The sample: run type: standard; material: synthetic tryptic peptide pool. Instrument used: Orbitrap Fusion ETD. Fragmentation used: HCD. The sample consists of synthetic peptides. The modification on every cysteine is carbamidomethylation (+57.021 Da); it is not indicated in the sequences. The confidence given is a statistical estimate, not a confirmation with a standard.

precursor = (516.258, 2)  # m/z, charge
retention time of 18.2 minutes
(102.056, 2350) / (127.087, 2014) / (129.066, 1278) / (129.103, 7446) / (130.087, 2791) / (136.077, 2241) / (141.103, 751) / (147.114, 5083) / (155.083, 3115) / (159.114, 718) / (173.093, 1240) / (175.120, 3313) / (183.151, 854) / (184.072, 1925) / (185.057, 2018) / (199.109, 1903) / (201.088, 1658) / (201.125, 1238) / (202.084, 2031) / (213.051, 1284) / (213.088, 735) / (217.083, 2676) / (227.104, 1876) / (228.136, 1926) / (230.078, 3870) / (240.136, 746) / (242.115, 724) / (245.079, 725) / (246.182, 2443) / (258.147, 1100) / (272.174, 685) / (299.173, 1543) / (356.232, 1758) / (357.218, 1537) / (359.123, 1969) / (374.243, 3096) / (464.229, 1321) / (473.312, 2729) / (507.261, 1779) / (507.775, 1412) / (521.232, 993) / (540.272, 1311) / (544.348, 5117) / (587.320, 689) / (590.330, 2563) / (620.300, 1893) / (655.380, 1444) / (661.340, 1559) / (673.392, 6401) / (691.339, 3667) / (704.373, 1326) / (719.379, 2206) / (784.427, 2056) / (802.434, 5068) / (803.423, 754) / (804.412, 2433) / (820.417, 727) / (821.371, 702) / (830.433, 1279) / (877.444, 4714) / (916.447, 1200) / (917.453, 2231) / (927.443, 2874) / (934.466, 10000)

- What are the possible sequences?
  NDEEAVQVK, 99%

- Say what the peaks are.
  Imm-E 102.056
y1-H2O 129.103
y1-NH3 130.087
y1 147.114
a2 202.084
b2-NH3 213.051
b2 230.078
y2 246.182
int AVQ 299.173
y3-H2O 356.232
y3-NH3 357.218
b3 359.123
y3 374.243
y4 473.312
y5 544.348
y6-H2O 655.380
y6 673.392
y7-H2O 784.427
y7 802.434
y8 917.453

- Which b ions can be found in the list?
  b2 and b3.

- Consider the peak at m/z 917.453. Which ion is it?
  m/z 917.453 corresponds to y8, i.e. the last 8 residues (DEEAVQVK), charge 1+.